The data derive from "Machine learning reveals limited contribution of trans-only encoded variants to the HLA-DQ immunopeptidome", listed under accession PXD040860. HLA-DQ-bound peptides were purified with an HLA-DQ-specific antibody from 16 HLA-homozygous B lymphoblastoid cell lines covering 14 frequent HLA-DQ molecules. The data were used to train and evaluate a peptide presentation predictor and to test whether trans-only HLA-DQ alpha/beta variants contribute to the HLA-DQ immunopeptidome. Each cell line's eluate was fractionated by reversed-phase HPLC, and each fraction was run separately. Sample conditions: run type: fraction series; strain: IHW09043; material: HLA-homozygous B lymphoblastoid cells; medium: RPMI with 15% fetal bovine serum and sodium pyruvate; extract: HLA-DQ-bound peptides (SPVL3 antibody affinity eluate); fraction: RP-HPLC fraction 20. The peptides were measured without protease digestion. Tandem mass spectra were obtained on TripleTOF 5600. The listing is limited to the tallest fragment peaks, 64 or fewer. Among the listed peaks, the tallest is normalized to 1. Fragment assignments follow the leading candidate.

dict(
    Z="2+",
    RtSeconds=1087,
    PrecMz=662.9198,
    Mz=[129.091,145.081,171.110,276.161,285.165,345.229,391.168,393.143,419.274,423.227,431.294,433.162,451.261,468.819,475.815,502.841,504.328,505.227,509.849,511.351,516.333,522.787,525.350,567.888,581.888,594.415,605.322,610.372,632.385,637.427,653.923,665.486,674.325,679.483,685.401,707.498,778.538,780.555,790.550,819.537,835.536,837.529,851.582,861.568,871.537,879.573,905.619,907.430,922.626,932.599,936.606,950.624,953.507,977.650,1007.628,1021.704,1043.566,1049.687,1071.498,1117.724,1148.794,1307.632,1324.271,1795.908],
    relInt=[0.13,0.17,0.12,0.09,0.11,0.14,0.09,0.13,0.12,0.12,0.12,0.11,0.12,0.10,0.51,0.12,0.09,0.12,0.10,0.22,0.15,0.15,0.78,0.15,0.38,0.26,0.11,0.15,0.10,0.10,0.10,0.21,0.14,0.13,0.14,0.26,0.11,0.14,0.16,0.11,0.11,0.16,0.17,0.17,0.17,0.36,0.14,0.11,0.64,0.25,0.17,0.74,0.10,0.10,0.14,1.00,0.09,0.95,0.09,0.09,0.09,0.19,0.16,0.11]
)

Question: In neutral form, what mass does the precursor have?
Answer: From (m/z − 1.00728) × 2 we get 1323.825 Da.

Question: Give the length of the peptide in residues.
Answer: It contains 13 residues.

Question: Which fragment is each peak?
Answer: 1049.687: b10 | 525.350: b10++ | 950.624: b9 | 922.626: a9 | 475.815: b9++ | 581.888: b11++ | 879.573: b8 | 707.498: b6 | 594.415: b5 | 932.599: b9-H2O | 861.568: b8-H2O | 431.294: b8-H2O++ | 653.923: parent-H2O++ | 276.161: y3

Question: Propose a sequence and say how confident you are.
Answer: LPRKVITAAVIGS (confident, 98%)

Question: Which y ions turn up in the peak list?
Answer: y3.